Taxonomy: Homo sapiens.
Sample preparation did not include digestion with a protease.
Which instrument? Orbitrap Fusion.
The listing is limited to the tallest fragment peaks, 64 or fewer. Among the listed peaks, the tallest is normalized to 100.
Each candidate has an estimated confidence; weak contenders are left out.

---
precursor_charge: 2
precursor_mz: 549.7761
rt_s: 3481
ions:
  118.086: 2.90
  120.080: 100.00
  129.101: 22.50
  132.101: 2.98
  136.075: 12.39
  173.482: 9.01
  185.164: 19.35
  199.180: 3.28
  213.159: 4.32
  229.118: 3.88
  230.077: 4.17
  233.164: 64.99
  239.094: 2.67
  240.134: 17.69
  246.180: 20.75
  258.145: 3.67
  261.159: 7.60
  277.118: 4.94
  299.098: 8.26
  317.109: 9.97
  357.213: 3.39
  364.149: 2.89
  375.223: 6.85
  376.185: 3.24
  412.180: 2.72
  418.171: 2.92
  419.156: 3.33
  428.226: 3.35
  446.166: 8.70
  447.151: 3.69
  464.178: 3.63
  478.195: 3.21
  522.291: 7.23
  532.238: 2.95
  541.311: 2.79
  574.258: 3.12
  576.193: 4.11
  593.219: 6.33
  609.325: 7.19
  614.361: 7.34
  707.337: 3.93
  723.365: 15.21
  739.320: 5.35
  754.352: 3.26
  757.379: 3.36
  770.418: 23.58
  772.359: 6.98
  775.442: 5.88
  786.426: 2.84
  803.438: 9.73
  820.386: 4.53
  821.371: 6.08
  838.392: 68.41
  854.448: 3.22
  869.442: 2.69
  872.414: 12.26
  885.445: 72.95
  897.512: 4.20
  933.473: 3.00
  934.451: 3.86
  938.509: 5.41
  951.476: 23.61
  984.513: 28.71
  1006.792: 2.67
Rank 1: FLDNSFEKV
Match confidence: 99%
Modifications: none; Chemical formula: C51H75N11O16; Precursor error: -1.5 ppm; Backbone bonds with an ion: 8 of 8; Source protein: Centriolar coiled-coil protein of 110 kDa (CCP110, O43303); Residues: 576-584; Species: Homo sapiens; Neutral mass: 1097.538 Da; Order taken from the database: none
Interpreted peaks: 118.086 y1 | 246.180 y2 | 375.223 y3 | 522.291 y4 | 609.325 y5 | 723.365 y6 | 838.392 y7 | 951.476 y8 | 261.159 b2 | 376.185 b3 | 357.213 y3-H2O | 820.386 y7-H2O | 821.371 y7-NH3 | 933.473 y8-H2O | 934.451 y8-NH3 | 233.164 a2 | 229.118 int LD | 230.077 int DN | 240.134 int EK-H2O | 258.145 int EK | 277.118 int FE | 299.098 int DNS-H2O | 317.109 int DNS | 364.149 int SFE | 464.178 int DNSF | 478.195 int NSFE | 120.080 imm F
Probably co-isolated: IVDGRVYYI (2+), giving 132.101 y1 | 213.159 b2 | 541.311 b5 | 770.418 y6 | 803.438 b7 | 885.445 y7 | 984.513 y8